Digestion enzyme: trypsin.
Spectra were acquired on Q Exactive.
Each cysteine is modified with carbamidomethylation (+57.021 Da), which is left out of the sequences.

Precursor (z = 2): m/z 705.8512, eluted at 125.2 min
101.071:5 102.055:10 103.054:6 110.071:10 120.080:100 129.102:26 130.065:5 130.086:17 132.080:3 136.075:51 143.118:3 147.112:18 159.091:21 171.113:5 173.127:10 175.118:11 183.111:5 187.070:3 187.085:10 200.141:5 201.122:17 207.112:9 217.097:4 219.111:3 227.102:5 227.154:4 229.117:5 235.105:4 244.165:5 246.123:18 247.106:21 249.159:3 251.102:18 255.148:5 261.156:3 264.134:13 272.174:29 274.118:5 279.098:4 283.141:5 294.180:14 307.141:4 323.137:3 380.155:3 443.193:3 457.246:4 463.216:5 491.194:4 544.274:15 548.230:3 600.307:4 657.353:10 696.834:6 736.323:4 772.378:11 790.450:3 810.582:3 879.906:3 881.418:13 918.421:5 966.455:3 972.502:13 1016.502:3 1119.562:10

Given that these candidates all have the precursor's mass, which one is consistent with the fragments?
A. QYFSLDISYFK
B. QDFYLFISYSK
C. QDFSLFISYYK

Choice A (QYFSLDISYFK). Matched b and y ions by option: 8 for A, 1 for B and 1 for C.

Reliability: 99%
Peak labels: 120.08 immonium F, 136.08 immonium Y, 129.10 y1-H2O, 251.10 internal SY, 147.11 y1, 130.09 y1-NH3, 201.12 internal SL, 544.27 y4, 294.18 y2, 264.13 a2, 972.50 y8, 772.38 y6, 1119.56 y9, 173.13 internal SL-CO, 657.35 y5, 207.11 internal FS-CO, 696.83 precursor-H2O^2, 274.12 b2-H2O, 463.22 internal FSLD, 183.11 internal SL-H2O, 101.07 a1, 229.12 internal LD, 217.10 internal FS-H2O, 457.25 y3, 235.11 internal FS, 736.32 b6-H2O